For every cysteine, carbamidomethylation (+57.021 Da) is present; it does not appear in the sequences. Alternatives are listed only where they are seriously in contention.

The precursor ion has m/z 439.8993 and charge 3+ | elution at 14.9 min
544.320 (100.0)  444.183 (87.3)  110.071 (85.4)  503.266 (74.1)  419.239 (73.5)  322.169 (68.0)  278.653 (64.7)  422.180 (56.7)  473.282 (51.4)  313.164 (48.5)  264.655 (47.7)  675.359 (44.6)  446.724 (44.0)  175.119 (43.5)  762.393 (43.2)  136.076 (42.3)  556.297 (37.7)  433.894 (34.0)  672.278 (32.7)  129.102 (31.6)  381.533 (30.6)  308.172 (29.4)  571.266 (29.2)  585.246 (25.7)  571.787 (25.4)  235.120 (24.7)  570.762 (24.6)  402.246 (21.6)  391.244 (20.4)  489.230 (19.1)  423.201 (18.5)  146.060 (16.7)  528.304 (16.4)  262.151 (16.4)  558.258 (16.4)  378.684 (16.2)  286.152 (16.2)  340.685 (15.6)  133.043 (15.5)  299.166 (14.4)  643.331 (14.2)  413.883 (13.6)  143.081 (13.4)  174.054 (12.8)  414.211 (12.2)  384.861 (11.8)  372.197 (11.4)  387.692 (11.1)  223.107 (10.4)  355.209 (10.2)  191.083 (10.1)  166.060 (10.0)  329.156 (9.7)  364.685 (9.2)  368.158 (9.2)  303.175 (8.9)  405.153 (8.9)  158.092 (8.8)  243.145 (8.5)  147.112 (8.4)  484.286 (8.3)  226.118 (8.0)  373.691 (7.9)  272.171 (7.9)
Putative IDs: {"RVYHSMAAVQR": "99%"}
Modified residues: none | Formula: C56H92N20O15S | Monoisotopic mass: 1316.6772 Da | Error: -0.8 ppm | Observed mass: 1316.676 Da
Peak labels:
| m/z | ion |
|---|---|
| 110.07 | immonium H |
| 136.08 | immonium Y |
| 143.08 | int. AA |
| 158.09 | y1-NH3 |
| 175.12 | y1 |
| 278.65 | b4 2+ |
| 286.15 | y2-NH3 |
| 303.18 | y2 |
| 313.16 | b5-H2O 2+ |
| 322.17 | b5 2+ |
| 378.68 | b6-H2O 2+ |
| 387.69 | b6 2+ |
| 391.24 | a3 |
| 402.25 | y3 |
| 419.24 | b3 |
| 433.89 | p-H2O 3+ |
| 473.28 | y4 |
| 528.30 | a4 |
| 544.32 | y5 |
| 556.30 | b4 |
| 643.33 | b5 |
| 675.36 | y6 |
| 762.39 | y7 |

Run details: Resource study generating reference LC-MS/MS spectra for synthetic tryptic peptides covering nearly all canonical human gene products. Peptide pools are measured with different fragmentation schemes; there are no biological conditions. Experimental condition: run type: standard. Fragmentation was carried out by HCD. The sample consists of synthetic peptides.